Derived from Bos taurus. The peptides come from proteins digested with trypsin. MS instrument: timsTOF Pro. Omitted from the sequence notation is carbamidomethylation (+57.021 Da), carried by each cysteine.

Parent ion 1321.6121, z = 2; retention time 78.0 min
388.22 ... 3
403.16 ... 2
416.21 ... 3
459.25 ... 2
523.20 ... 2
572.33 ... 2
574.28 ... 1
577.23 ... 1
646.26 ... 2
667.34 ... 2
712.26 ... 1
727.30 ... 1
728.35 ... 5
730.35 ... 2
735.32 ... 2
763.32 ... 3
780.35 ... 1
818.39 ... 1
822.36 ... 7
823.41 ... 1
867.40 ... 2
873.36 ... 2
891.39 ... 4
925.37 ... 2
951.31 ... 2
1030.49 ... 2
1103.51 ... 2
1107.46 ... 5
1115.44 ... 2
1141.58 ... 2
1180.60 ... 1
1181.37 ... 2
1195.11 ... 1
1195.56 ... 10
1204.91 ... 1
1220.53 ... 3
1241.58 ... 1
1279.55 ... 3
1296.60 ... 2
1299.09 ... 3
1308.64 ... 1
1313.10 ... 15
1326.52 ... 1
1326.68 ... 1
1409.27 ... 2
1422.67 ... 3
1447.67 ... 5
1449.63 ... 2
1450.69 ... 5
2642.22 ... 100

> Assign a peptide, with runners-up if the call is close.
CELSSSVQTDINLPYLTM[+15.9949]DASGPK
Estimated probability: 99%

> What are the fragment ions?
m/z 2642.22: precursor+
m/z 1313.10: precursor-NH3++
m/z 1195.56: y11+
m/z 822.36: y8+
m/z 1447.67: b13+
m/z 1107.46: b10+
m/z 891.39: b8+
m/z 1220.53: b11+
m/z 763.32: b7+
m/z 388.22: y4+
m/z 1422.67: y13+
m/z 416.21: int(SVQT)
m/z 735.32: a7+
m/z 646.26: b6-H2O+
m/z 459.25: y5+
m/z 873.36: b8-H2O+
m/z 403.16: b3+
m/z 1241.58: y23++
m/z 577.23: b5+
m/z 574.28: y6+
m/z 1308.64: y12+

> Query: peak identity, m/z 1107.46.
Ion b10+ is the peak at m/z 1107.46: the first 10 residues (CELSSSVQTD), charge 1+.

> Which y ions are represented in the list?
y4, y5, y6, y8, y11, y12, y13 and y23.